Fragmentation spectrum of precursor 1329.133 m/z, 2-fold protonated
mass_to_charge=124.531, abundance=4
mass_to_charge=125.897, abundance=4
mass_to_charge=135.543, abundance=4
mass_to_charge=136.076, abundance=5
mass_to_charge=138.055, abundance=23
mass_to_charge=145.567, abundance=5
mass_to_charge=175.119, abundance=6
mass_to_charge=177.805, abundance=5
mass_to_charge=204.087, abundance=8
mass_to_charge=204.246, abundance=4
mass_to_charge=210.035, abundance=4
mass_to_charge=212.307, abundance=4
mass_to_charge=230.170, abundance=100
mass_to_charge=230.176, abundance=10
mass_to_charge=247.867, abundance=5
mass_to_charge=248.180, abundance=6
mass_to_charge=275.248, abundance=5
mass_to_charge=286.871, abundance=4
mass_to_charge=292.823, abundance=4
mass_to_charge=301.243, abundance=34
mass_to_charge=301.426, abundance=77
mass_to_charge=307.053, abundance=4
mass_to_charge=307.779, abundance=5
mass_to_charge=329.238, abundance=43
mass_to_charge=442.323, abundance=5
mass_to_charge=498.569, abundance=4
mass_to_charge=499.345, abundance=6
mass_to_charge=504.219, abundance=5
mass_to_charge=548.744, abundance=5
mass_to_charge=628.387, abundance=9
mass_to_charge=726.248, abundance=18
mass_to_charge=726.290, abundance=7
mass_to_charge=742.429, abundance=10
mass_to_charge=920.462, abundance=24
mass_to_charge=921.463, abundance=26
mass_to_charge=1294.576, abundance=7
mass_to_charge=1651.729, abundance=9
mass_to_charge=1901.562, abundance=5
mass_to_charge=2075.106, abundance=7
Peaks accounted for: {"136.076": "immonium Y", "175.119": "y1", "230.170": "cleaved tag", "301.243": "a1", "329.238": "b1", "442.323": "b2", "499.345": "b3", "628.387": "b4", "742.429": "b5", "920.462": "y8", "921.463": "y8 iso1"}
Candidate peptides:
* [TMT6plex]-VLGENYTLEDEEDSQIC[Carbamidomethyl]TVGR selected as M+1 [65%]
* [TMT6plex]-VLGENYTLEDEEDSQ[Deamidated]IC[Carbamidomethyl]TVGR [15%]
Either deamidation, or the instrument picked a heavier isotope.

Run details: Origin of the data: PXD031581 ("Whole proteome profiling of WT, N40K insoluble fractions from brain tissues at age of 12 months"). The sample is from Mus musculus. Experimental condition: run type: fraction series; material: hippocampus; time: 12 months of age; extract: RIPA-insoluble fraction (8 M urea, 2% SDS); tmt mix: wild type and N40K transgenic; fraction: 29. Peptides were generated by digestion with trypsin. Tandem mass spectra were obtained on Q Exactive HF by means of HCD fragmentation.